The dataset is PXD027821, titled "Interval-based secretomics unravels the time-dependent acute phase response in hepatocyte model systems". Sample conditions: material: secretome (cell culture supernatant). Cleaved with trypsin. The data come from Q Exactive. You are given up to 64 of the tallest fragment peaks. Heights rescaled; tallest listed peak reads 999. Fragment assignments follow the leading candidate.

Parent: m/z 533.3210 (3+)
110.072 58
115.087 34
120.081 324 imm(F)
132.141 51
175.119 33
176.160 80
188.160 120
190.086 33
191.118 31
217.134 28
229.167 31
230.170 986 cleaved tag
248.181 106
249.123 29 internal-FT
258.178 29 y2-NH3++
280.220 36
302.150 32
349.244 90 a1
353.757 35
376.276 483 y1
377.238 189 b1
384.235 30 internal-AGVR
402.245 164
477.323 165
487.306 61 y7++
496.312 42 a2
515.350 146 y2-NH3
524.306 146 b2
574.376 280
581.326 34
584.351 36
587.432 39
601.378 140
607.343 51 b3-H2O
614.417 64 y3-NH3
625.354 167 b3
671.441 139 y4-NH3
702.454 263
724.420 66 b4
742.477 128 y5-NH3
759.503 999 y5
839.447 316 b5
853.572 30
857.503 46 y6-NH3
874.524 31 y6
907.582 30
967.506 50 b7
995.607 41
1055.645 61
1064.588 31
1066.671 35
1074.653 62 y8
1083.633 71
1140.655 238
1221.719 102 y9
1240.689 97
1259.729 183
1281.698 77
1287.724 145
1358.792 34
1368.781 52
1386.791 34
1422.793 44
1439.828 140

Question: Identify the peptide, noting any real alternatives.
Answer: (tmt)-FFTVDAGVRK(tmt) [high]